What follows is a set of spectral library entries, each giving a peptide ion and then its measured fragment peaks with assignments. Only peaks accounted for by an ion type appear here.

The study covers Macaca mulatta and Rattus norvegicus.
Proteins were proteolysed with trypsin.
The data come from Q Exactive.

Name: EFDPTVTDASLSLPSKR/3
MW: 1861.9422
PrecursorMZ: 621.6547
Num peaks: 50
159.0769 2 int. AS
171.1122 25 int. PT-CO
173.1283 15 int. TV-CO
175.1185 19 y1
181.0965 21 int. PT-H2O
183.1487 9 int. LP-CO
185.0918 8 int. PS
199.1070 18 int. PT
201.1231 13 int. TV
211.1436 3 int. LP
213.0863 5 int. DP
217.0810 7 int. TD
244.1508 6 y4^2
249.1226 50 a2
259.1069 36 b2-H2O
263.1014 5 int. FD
277.1166 5 b2
280.1649 16 int. PTV-H2O
288.1176 6 int. TDA
296.1232 21 int. DPT-H2O
298.1744 6 int. PTV
313.1851 3 int. PSK
314.1342 11 int. DPT
374.1351 12 b3-H2O
390.2451 7 y3
399.2251 2 int. PTVT
444.2676 3 y8^2
470.2720 6 y4-NH3
479.7858 8 y9^2
487.2972 100 y4
491.2733 5 y14^3
514.2494 10 int. PTVTD
537.2993 7 y10^2
572.2322 2 b5-H2O
585.2848 5 int. PTVTDA
587.8241 23 y11^2
600.3793 21 y5
637.3611 13 y12^2
687.4127 69 y6
687.8776 10 y13^2
736.4054 24 y14^2
793.9269 2 y15^2
800.4979 28 y7
887.5240 40 y8
958.5637 26 y9
1073.5945 25 y10
1157.6156 2 y11-NH3
1174.6381 53 y11
1273.7080 13 y12
1374.7549 6 y13
Probability: 0.99